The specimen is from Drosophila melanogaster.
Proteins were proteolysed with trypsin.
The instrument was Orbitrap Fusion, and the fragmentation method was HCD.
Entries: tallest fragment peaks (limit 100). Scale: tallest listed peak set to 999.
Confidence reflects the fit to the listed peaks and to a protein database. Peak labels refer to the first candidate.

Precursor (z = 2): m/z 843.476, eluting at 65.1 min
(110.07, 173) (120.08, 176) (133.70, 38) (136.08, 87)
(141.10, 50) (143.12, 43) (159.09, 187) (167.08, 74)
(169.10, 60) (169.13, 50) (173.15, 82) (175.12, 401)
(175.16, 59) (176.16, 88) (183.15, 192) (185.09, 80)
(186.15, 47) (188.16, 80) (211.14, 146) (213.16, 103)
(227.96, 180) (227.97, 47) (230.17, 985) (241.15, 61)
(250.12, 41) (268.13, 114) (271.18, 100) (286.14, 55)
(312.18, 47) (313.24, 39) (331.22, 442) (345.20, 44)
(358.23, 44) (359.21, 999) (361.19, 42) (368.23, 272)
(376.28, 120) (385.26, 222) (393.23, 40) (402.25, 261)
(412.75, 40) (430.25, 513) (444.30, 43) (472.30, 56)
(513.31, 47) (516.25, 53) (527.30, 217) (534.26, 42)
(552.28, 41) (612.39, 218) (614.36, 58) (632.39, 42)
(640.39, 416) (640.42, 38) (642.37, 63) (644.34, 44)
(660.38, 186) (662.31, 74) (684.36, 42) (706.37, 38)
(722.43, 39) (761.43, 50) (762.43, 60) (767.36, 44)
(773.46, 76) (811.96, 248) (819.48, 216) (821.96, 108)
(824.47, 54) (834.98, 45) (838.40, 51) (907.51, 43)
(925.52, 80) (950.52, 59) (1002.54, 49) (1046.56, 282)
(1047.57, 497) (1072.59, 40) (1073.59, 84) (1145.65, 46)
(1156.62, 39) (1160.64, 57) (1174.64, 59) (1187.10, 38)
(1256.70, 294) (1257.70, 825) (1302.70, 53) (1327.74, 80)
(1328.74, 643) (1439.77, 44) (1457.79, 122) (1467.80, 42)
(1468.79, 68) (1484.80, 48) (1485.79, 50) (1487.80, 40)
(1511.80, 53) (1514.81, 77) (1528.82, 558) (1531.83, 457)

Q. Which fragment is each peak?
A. y1 +R at 175.12 | y3 +PI at 385.26 | y4 +Q at 513.31 | y5 +T at 614.36 | y6 +F at 761.43 | y9 +PST at 1046.56 | y11 +PL at 1256.70 | y12 +A at 1327.74 | b1 +[TMT6plex]-E at 359.21 | b2 +A at 430.25 | b3 +P at 527.30 | b4 +L at 640.39 | b6 +PS at 824.47 | b7 +T at 925.52 | b8 +F at 1072.59 | y2-NH3 at 271.18 | y3-NH3 at 368.23 | b7-H2O at 907.51 | a1 at 331.22 | a2 at 402.25 | a4 at 612.39 | internal-PST-H2O at 268.13 | internal-PST at 286.14 | internal-PSTFT at 534.26 | internal-PSTFTQ at 662.31 | F immonium at 120.08 | cleaved tag at 230.17

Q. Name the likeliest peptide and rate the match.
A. [TMT6plex]-EAPLPSTFTQPIR
Certainty: 99%
Runners-up: none